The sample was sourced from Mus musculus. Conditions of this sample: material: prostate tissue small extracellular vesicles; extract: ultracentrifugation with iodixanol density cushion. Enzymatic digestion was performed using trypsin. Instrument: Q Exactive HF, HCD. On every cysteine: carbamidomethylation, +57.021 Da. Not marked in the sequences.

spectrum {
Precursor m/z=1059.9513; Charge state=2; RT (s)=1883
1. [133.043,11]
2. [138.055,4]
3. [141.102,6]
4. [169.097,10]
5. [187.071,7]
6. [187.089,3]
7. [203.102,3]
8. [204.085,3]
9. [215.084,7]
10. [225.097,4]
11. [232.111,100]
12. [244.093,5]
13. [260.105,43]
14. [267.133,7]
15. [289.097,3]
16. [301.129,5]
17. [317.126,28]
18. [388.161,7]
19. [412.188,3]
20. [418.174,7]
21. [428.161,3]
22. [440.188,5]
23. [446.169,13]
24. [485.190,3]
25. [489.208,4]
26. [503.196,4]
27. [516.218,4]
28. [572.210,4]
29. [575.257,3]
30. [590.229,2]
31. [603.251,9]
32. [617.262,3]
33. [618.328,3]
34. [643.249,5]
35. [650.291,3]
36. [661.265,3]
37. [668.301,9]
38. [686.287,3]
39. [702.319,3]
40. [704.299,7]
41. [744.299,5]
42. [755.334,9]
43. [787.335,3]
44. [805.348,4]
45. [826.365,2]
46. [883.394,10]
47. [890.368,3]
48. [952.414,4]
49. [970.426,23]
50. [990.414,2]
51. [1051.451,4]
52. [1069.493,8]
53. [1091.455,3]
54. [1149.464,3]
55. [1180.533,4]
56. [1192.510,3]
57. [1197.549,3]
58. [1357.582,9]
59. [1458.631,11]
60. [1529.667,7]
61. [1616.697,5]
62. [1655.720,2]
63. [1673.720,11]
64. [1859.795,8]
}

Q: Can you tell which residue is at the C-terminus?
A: That is phenylalanine (F).

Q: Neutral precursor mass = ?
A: Subtract 1.00728 from the m/z and multiply the result by 2: 2117.888 Da.

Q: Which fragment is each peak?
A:
ion	m/z
a1	133.043
internal GE	187.071
internal TT	203.102
internal SH	225.097
a2	232.111
internal GEG	244.093
b2	260.105
y2	267.133
internal CQ	289.097
internal HY	301.129
b3	317.126
internal CQV	388.161
a4	418.174
b4-H2O	428.161
b4	446.169
internal TCQV	489.208
b5	503.196
b6-H2O	572.210
b6	590.229
b7-H2O	643.249
y5-H2O	650.291
b7	661.265
y5	668.301
b8-H2O	744.299
y6	755.334
y7	826.365
y8	883.394
y9-H2O	952.414
y9	970.426
y10	1069.493
b11	1149.464
y11-NH3	1180.533
y11	1197.549
y12	1357.582
y13	1458.631
y14	1529.667
y15	1616.697
y16-H2O	1655.720
y16	1673.720
y18	1859.795

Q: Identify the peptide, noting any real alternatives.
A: CVGEGSATCQVSGASHYTTF [0.99]

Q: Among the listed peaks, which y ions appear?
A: y2, y5, y6, y7, y8, y9, y10, y11, y12, y13, y14, y15, y16 and y18.

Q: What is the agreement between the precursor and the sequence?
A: The m/z calculates to 1059.9464, so the error is +4.6 ppm.

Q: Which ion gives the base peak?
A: What appears at m/z 232.111 is a2, namely the first 2 residues (CV), charge 1+, minus CO.